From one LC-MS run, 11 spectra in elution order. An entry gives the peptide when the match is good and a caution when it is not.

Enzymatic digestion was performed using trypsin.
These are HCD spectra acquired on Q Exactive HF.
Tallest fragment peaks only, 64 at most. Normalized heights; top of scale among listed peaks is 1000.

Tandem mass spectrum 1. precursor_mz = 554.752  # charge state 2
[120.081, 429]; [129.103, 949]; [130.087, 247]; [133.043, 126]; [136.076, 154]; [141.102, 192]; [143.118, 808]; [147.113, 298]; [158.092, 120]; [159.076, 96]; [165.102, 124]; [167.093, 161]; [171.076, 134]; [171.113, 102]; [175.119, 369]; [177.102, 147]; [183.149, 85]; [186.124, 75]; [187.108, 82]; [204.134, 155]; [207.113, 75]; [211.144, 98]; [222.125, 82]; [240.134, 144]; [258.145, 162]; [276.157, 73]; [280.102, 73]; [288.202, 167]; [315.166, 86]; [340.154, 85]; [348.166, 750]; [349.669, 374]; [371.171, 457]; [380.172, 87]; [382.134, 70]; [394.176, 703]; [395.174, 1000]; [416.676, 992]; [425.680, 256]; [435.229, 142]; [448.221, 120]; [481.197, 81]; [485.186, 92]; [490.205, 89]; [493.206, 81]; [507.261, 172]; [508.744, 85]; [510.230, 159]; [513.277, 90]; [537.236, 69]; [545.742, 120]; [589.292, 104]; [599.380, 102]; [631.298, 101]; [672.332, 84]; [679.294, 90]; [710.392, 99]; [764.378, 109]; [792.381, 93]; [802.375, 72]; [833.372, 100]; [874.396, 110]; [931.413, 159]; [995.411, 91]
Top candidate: LGSDM(ox)ED(cam)LR
Probability correct: 40%
Other contenders: LGSDM(ox)E(cam)DLR - 30%
The fragments leave the site open.
Interpreted peaks for the first candidate:
175.119	y1 +R
288.202	y2 +L
589.292	y4 +ED(cam)
995.411	y8
171.113	b2 +LG
258.145	b3 +S
158.092	y1-NH3
672.332	y5-CH4SO
931.413	y8-CH4SO
240.134	b3-H2O
143.118	a2
545.742	parent-H2O 2+

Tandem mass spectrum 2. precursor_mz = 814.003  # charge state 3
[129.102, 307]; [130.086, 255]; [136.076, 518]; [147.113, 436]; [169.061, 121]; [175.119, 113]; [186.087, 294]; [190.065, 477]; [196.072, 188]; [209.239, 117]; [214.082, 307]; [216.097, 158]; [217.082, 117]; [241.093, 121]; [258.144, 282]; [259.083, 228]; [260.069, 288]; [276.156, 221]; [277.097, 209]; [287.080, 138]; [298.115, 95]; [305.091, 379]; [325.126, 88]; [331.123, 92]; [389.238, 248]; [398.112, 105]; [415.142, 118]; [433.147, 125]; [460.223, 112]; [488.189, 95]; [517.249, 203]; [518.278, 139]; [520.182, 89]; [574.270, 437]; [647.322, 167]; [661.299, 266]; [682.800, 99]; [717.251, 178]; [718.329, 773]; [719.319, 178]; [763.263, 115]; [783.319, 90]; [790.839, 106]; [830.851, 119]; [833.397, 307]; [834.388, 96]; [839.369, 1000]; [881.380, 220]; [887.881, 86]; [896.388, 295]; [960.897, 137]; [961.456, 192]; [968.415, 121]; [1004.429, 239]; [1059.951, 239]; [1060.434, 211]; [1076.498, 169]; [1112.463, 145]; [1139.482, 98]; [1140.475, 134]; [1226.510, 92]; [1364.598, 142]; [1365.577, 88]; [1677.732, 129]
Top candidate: (cam)-C(cam)SQSENPSEC(cam)QDKGEEELEK
Probability correct: 75%
Other contenders: nothing close
Interpreted peaks:
147.113	y1 +K
276.156	y2 +E
389.238	y3 +L
518.278	y4 +E
647.322	y5 +E
833.397	y7 +GE
1076.498	y9 +DK
1364.598	y11 +C(cam)Q
682.800	y11 2+
790.839	y13 2+ +SE
1677.732	y14 +P
839.369	y14 2+
896.388	y15 2+ +N
960.897	y16 2+ +E
1004.429	y17 2+ +S
305.091	b2 +(cam)-C(cam)S
433.147	b3 +Q
520.182	b4 +S
763.263	b6 +EN
129.102	y1-H2O
130.086	y1-NH3
258.144	y2-H2O
830.851	y14-NH3 2+
887.881	y15-NH3 2+
1059.951	y18-NH3 2+
287.080	b2-H2O
415.142	b3-H2O
190.065	a1
277.097	a2
216.097	SQ internal
217.082	SE internal
331.123	SEN internal
717.251	PSEC(cam)QD internal

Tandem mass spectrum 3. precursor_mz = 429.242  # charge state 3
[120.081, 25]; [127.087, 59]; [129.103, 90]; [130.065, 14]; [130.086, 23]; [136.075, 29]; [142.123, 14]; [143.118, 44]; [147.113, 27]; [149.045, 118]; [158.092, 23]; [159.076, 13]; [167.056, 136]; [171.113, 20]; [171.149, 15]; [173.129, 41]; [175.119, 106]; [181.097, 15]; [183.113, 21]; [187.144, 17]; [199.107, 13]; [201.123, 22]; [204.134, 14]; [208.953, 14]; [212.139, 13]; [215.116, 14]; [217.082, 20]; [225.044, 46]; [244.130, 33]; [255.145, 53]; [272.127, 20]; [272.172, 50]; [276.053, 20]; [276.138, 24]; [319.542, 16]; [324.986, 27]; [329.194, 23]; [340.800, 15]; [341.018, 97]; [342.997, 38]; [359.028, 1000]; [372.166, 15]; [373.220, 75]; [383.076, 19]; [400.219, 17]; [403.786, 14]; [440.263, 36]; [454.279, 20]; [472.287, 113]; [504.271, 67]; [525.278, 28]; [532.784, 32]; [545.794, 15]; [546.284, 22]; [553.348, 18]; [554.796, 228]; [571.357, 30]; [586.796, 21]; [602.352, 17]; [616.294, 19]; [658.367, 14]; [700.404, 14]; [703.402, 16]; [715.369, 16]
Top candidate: (cam)-VKDVSEVVTPR
Probability correct: 50%
Other contenders: VKD(cam)VSEVVTPR - 20%
The fragments leave the site open.
Interpreted peaks for the first candidate:
175.119	y1 +R
272.172	y2 +P
373.220	y3 +T
472.287	y4 +V
571.357	y5 +V
700.404	y6 +E
400.219	b3 +(cam)-VKD
715.369	b6 +VSE
158.092	y1-NH3
255.145	y2-NH3
454.279	y4-H2O
553.348	y5-H2O
129.103	a1

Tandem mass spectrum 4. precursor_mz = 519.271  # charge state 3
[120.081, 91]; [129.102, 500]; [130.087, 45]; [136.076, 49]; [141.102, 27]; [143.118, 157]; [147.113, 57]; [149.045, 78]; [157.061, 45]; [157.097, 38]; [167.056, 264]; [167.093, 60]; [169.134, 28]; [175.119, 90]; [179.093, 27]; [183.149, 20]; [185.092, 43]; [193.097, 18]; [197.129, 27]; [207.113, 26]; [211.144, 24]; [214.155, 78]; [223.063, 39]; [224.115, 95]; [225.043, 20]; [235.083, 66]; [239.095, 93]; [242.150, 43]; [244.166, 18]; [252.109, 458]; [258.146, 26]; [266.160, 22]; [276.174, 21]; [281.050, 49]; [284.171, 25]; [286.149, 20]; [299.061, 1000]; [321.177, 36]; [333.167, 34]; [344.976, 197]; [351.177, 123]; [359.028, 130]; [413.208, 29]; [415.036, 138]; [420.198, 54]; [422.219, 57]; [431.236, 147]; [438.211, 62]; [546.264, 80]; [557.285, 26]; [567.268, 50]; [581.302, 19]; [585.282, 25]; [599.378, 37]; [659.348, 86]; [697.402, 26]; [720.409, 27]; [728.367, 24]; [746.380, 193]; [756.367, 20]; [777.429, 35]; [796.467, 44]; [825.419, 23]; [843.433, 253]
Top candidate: (cam)-GHVSFKPSLDQQR
Probability correct: 40%
Other contenders: GH(cam)VSFKPSLDQQR - 35%
The fragments leave the site open.
Interpreted peaks for the first candidate:
175.119	y1 +R
431.236	y3 +QQ
546.264	y4 +D
659.348	y5 +L
746.380	y6 +S
843.433	y7 +P
422.219	y7 2+
252.109	b2 +(cam)-GH
351.177	b3 +V
438.211	b4 +S
585.282	b5 +F
286.149	y2-NH3
728.367	y6-H2O
825.419	y7-H2O
333.167	b3-H2O
420.198	b4-H2O
567.268	b5-H2O
224.115	a2
557.285	a5
120.081	imm(F)

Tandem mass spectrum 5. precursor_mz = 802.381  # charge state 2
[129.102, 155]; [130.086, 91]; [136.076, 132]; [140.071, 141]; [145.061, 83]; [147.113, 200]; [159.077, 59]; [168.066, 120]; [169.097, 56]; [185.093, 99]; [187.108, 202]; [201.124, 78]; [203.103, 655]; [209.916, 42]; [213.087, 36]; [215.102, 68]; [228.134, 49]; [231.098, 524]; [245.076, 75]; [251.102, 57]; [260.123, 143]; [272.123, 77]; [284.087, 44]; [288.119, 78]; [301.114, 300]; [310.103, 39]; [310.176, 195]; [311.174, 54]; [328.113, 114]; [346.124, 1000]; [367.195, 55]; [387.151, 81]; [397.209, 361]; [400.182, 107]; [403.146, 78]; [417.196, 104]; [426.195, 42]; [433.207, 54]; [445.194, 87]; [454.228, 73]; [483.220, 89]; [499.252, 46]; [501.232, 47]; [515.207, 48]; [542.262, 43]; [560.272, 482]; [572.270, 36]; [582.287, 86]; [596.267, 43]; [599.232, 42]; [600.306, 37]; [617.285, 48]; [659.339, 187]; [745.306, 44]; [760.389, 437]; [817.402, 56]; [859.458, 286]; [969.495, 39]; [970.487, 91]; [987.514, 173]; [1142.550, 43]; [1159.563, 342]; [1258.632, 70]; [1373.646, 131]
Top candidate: TEDVD(cam)QVTVYSYK
Probability correct: 90%
Other contenders: nothing close
Cleavages seen: 11 of 12
Residues whose order the peaks leave open: T1-E2
Interpreted peaks:
147.113	y1 +K
310.176	y2 +Y
397.209	y3 +S
560.272	y4 +Y
659.339	y5 +V
760.389	y6 +T
859.458	y7 +V
987.514	y8 +Q
1159.563	y9 +D(cam)
1258.632	y10 +V
1373.646	y11 +D
231.098	b2 +TE
346.124	b3 +D
445.194	b4 +V
745.306	b6 +D(cam)Q
129.102	y1-H2O
130.086	y1-NH3
542.262	y4-H2O
969.495	y8-H2O
970.487	y8-NH3
213.087	b2-H2O
328.113	b3-H2O
599.232	b5-H2O
203.103	a2
417.196	a4
187.108	DV-CO internal
201.124	VT internal
215.102	DV internal
228.134	QV internal
245.076	ED internal
251.102	YS internal
272.123	VD(cam) internal
301.114	D(cam)Q internal
387.151	DVD(cam) internal
400.182	VD(cam)Q internal
499.252	VD(cam)QV internal
501.232	D(cam)QVT internal
515.207	DVD(cam)Q internal
136.076	imm(Y)

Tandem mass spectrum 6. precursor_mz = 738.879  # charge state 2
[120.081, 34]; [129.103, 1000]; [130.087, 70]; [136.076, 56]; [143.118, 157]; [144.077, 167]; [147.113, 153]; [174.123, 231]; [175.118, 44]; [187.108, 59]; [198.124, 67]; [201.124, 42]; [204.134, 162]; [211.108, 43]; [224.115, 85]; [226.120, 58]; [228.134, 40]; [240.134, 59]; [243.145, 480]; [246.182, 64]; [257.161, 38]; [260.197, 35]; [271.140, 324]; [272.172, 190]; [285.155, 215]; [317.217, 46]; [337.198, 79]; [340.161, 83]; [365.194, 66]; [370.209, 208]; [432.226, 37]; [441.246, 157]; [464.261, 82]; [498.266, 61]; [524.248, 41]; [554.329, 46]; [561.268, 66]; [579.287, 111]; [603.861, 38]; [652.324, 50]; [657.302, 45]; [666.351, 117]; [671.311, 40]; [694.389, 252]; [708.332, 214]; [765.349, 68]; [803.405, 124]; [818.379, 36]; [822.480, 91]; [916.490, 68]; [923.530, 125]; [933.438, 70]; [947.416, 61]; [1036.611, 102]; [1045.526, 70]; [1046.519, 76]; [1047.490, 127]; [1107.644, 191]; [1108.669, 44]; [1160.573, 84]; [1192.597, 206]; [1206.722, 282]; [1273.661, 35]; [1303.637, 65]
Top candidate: (cam)-VQFELHYQEVK
Probability correct: 75%
Other contenders: nothing close
Interpreted peaks:
147.113	y1 +K
246.182	y2 +V
666.351	y5 +YQE
803.405	y6 +H
916.490	y7 +L
1045.526	y8 +E
1192.597	y9 +F
285.155	b2 +(cam)-VQ
432.226	b3 +F
561.268	b4 +E
130.087	y1-NH3
1303.637	y10-NH3
652.324	y10-NH3 2+
129.103	a1
257.161	a2
120.081	imm(F)
136.076	imm(Y)

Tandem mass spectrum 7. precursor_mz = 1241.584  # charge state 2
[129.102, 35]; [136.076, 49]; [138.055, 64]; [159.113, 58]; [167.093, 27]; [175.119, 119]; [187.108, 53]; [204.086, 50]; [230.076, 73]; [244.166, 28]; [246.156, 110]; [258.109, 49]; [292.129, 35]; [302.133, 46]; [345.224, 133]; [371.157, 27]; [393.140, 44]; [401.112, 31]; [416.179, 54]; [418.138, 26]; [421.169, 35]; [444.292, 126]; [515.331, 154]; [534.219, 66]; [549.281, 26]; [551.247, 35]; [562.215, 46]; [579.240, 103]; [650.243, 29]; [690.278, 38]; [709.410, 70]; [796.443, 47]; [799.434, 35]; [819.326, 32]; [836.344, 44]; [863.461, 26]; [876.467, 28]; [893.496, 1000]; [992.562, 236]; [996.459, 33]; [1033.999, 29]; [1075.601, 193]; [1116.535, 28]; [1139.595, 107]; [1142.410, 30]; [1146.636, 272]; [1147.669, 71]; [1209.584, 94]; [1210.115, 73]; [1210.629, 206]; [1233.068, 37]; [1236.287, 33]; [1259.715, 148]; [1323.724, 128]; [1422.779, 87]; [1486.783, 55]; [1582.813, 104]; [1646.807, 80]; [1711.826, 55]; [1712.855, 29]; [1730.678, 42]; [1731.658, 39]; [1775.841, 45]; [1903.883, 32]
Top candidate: SVDNYQEC(cam)YLAM(ox)VPSH(cam)AVVAR
Probability correct: 90%
Other contenders: nothing close
Cleavages seen: 19 of 20
Residues whose order the peaks leave open: S1-V2
Interpreted peaks:
175.119	y1 +R
246.156	y2 +A
345.224	y3 +V
444.292	y4 +V
515.331	y5 +A
709.410	y6 +H(cam)
796.443	y7 +S
893.496	y8 +P
992.562	y9 +V
1139.595	y10 +M(ox)
1210.629	y11 +A
1323.724	y12 +L
1486.783	y13 +Y
1646.807	y14 +C(cam)
1775.841	y15 +E
1903.883	y16 +Q
1033.999	y17 2+ +Y
187.108	b2 +SV
302.133	b3 +D
416.179	b4 +N
579.240	b5 +Y
836.344	b7 +QE
876.467	y8-NH3
1075.601	y10-CH4SO
1146.636	y11-CH4SO
1259.715	y12-CH4SO
1422.779	y13-CH4SO
1582.813	y14-CH4SO
562.215	b5-NH3
690.278	b6-NH3
819.326	b7-NH3
1142.410	b9-NH3
159.113	a2
551.247	a5
1209.584	parent-CH4SO 2+
1233.068	parent-NH3 2+
230.076	DN internal
258.109	QE internal
292.129	YQ internal
393.140	DNY internal
418.138	QEC(cam) internal
421.169	YQE internal
549.281	PSH(cam)AV internal
136.076	imm(Y)

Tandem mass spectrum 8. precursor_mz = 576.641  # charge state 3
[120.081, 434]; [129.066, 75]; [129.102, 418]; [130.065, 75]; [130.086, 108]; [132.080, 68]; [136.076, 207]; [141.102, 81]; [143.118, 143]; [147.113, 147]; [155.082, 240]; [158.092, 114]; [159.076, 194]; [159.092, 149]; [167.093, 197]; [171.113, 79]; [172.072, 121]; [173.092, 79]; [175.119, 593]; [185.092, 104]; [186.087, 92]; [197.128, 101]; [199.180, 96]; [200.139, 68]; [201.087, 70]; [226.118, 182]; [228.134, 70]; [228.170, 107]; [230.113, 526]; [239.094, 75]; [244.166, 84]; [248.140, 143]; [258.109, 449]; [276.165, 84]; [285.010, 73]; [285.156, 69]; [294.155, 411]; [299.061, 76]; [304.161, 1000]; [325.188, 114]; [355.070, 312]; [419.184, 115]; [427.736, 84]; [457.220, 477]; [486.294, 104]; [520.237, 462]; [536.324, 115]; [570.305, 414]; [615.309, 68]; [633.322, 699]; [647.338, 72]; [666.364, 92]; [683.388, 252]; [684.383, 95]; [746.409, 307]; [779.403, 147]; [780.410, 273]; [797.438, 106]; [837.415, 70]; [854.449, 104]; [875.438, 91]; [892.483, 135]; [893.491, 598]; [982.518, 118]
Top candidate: (cam)-VHYILNGQILTDER
Probability correct: 45%
Other contenders: VH(cam)YILNGQILTDER - 25%
The fragments leave the site open.
Interpreted peaks for the first candidate:
175.119	y1 +R
304.161	y2 +E
419.184	y3 +D
520.237	y4 +T
633.322	y5 +L
746.409	y6 +I
294.155	b2 +(cam)-VH
457.220	b3 +Y
570.305	b4 +I
683.388	b5 +L
797.438	b6 +N
854.449	b7 +G
427.736	b7 2+
982.518	b8 +Q
158.092	y1-NH3
615.309	y5-H2O
780.410	b6-NH3
837.415	b7-NH3
129.102	a1
172.072	NG internal
186.087	GQ internal
200.139	LN-CO internal
228.134	LN internal
285.156	LNG internal
136.076	imm(Y)

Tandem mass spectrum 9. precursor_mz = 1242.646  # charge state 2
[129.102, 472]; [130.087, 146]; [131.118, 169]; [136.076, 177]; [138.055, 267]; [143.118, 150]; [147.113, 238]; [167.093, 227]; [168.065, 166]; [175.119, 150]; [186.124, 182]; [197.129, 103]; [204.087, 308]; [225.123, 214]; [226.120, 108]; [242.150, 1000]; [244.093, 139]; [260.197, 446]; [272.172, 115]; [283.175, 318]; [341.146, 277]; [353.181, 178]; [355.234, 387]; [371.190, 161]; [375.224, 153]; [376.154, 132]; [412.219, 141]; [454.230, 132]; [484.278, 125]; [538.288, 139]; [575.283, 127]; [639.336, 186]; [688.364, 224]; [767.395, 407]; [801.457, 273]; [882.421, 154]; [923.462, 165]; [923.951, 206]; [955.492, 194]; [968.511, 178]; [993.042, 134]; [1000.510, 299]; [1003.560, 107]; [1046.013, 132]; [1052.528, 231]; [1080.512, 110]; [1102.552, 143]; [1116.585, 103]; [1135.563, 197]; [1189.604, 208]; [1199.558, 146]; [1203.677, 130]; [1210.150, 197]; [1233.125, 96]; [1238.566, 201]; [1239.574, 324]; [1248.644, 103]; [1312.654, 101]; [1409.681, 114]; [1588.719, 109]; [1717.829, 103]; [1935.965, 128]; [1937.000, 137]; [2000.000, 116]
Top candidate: LQLEPGKEYLIM(ox)GLDGATYDLK selected as M+1
Probability correct: 99%
Other contenders: nothing close
Cleavages seen: 15 of 21
Residues whose order the peaks leave open: L1-Q2, P5-G6, E8-L10, G13-L14, G16-A17
Interpreted peaks:
147.113	y1 +K
260.197	y2 +L
375.224	y3 +D
538.288	y4 +Y
639.336	y5 +T
767.395	y7 +GA
882.421	y8 +D
1052.528	y10 +GL
1199.558	y11 +M(ox)
1312.654	y12 +I
1717.829	y15 +EYL
923.462	y16 2+ +K
2000.000	y18 +PG
1000.510	y18 2+
242.150	b2 +LQ
355.234	b3 +L
484.278	b4 +E
129.102	y1-H2O
130.087	y1-NH3
1135.563	y11-CH4SO
1248.644	y12-CH4SO
968.511	y18-CH4SO 2+
225.123	b2-NH3
1210.150	parent-CH4SO 2+
1233.125	parent-H2O 2+
186.124	GK internal
244.093	DGA internal
283.175	PGK internal
353.181	QLE-H2O internal
371.190	QLE internal
412.219	EPGK internal
575.283	PGKEY internal
688.364	PGKEYL internal
136.076	imm(Y)

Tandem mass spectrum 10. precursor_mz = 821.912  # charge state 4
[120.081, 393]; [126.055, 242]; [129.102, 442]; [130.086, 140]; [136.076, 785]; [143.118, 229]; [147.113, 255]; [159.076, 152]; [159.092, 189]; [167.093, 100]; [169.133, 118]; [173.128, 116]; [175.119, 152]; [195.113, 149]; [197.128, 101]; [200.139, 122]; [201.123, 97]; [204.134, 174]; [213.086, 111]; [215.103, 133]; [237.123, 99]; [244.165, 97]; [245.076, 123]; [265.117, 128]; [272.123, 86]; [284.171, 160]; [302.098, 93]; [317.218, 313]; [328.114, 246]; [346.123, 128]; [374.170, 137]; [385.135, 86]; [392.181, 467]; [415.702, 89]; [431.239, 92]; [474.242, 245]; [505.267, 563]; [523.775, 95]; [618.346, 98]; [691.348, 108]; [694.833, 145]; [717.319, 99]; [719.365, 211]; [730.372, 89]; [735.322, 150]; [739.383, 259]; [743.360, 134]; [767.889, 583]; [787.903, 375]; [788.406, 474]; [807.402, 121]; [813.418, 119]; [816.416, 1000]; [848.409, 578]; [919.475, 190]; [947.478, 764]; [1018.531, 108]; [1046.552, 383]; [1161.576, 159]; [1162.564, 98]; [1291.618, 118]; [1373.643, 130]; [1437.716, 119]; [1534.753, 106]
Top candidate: RPC(cam)FSSLVVDETYVPPPFSD(cam)DKFIFHK
Probability correct: 15%
Other contenders: RPC(cam)FSSLVVDETYVPPPFSDD(cam)KFIFHK - 15%
The fragments leave the site open.
Interpreted peaks for the first candidate:
147.113	y1 +K
284.171	y2 +H
431.239	y3 +F
1437.716	y11
719.365	y11 2+
1534.753	y12 +P
767.889	y12 2+
816.416	y13 2+ +P
735.322	b6
848.409	b7 +L
947.478	b8 +V
474.242	b8 2+
1046.552	b9 +V
523.775	b9 2+
1161.576	b10 +D
129.102	y1-H2O
130.086	y1-NH3
807.402	y13-H2O 2+
717.319	b6-H2O
415.702	b7-H2O 2+
1373.643	b12-H2O
169.133	VP-CO internal
173.128	SL-CO internal
195.113	PP internal
197.128	VP internal
201.123	SL internal
215.103	VD internal
237.123	TY-CO internal
245.076	DE internal
265.117	TY internal
328.114	DET-H2O internal
346.123	DET internal
120.081	imm(F)
136.076	imm(Y)

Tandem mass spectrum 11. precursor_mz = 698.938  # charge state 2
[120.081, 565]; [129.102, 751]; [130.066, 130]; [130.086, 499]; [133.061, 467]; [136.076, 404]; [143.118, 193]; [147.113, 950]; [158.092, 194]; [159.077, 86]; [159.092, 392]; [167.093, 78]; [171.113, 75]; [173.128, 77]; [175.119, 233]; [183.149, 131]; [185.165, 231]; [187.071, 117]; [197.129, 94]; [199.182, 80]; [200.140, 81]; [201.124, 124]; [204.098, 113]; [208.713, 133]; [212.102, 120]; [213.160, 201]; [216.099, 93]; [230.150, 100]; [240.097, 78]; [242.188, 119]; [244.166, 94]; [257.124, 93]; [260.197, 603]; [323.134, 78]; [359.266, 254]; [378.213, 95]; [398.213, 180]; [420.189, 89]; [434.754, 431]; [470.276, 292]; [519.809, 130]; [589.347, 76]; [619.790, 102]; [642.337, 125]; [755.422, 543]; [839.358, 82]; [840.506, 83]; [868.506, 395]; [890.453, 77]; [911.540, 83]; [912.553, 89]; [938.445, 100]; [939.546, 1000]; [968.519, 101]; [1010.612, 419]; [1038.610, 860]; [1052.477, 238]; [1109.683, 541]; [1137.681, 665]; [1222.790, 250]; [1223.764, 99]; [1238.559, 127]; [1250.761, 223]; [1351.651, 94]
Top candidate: (fo)-VNRPFLIAVVLK
Probability correct: 40%
Other contenders: nothing close
Interpreted peaks:
147.113	y1 +K
260.197	y2 +L
359.266	y3 +V
398.213	b3 +(fo)-VNR
642.337	b5 +PF
755.422	b6 +L
378.213	b6 2+
868.506	b7 +I
434.754	b7 2+
939.546	b8 +A
470.276	b8 2+
1038.610	b9 +V
519.809	b9 2+
1137.681	b10 +V
1250.761	b11 +L
129.102	y1-H2O
130.086	y1-NH3
242.188	y2-H2O
840.506	a7
1010.612	a9
1109.683	a10
143.118	AV-CO internal
171.113	AV internal
185.165	VL-CO internal
213.160	VL internal
120.081	imm(F)